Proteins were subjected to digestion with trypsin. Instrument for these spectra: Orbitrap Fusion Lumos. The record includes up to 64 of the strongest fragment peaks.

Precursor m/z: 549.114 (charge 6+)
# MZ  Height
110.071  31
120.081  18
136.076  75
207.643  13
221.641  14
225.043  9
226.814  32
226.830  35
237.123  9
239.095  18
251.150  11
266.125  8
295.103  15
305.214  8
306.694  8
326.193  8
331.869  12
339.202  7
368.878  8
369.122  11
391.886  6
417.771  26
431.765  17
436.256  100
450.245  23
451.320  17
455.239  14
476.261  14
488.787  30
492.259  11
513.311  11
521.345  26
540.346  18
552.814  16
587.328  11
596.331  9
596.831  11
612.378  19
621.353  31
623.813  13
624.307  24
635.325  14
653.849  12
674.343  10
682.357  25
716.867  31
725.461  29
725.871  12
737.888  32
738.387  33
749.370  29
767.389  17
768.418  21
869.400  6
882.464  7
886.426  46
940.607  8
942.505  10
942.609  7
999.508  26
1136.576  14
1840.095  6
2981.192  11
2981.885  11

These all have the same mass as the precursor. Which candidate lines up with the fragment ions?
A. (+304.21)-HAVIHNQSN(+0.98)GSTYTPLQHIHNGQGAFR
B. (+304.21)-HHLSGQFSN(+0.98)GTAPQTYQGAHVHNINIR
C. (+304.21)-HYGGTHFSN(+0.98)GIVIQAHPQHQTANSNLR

The answer is (+304.21)-HAVIHNQSN(+0.98)GSTYTPLQHIHNGQGAFR, option A.

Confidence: 0.98
Fragment assignments: imm Y (136.076) | y8 (886.426) | y13++ isotope (738.387) | y13++ (737.888) | b11-H2O++ (716.867) | imm H (110.071) | b6++ (488.787) | b4 (725.461) | y7 (749.370) | y9 (999.508) | b10++ (682.357) | y11-NH3++ (624.307) | y4 (450.245) | b3 (612.378) | imm F (120.081) | b12-H2O++ (767.389) | b5++ (431.765) | b7++ (552.814) | int. PLQH (476.261) | b1++ (221.641) | y6 (635.325) | b10+++ (455.239) | y10 (1136.576) | b9++ (653.849) | b11++ (725.871) | b2 (513.311) | int. IH (251.150) | b8-H2O++ (587.328) | b8++ isotope (596.831) | y13+++ (492.259) | b8++ (596.331) | b6+++ (326.193) | intact tag (305.214) | b7+++ (368.878) | int. QH (266.125) | b3++ (306.694) | int. PLQ (339.202) | y8-NH3 (869.400)